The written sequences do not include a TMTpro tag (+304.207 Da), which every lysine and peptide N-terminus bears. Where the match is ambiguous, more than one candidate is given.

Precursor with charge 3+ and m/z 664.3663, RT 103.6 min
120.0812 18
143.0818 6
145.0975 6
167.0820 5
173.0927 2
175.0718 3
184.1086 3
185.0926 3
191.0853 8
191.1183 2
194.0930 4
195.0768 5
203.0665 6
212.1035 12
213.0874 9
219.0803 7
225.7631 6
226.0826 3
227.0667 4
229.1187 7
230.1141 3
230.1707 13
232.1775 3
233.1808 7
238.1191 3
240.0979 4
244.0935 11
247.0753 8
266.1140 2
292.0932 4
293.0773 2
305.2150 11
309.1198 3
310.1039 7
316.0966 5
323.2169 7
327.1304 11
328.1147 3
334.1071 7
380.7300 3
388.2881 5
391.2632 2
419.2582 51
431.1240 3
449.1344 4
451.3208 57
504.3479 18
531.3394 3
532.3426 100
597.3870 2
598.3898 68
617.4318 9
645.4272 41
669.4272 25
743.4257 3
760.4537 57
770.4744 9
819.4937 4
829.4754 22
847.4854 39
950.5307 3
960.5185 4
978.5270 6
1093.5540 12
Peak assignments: 451.3208 y1 +K, 598.3898 y2 +F, 669.4272 y3 +A, 770.4744 y4 +T, 419.2582 b1 +N, 532.3426 b2 +L, 645.4272 b3 +I, 760.4537 b4 +D, 847.4854 b5 +S, 978.5270 b6 +M, 1093.5540 b7 +D, 743.4257 b4-NH3, 829.4754 b5-H2O, 960.5185 b6-H2O, 391.2632 a1, 504.3479 a2, 617.4318 a3, 819.4937 a5, 950.5307 a6, 145.0975 internal TA-CO, 173.0927 internal TA, 175.0718 internal DS-CO, 191.0853 internal SM-CO, 203.0665 internal DS, 212.1035 internal QT-H2O, 219.0803 internal SM, 229.1187 internal ID, 230.1141 internal QT, 244.0935 internal DQ, 247.0753 internal MD, 316.0966 internal DSM-H2O, 334.1071 internal DSM, 449.1344 internal DSMD, 120.0812 imm. F, 305.2150 intact tag
Top candidate: NLIDSMDQTAFK
Match probability: 99%
Chemical formula: C75[13C]14H145N17[15N]4O27S | Calculated mass: 1990.0691 Da | Precursor mass error: +4.0 ppm | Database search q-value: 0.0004 | Source protein: Protein kinase C delta type (Prkcd, P09215) | Organism: Rattus norvegicus | Order not shown by the fragments: none

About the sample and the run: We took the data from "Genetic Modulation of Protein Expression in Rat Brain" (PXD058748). Origin (species): Rattus norvegicus. The sample: material: whole brain. Proteins were digested with trypsin. Which instrument and fragmentation? Orbitrap Fusion and HCD.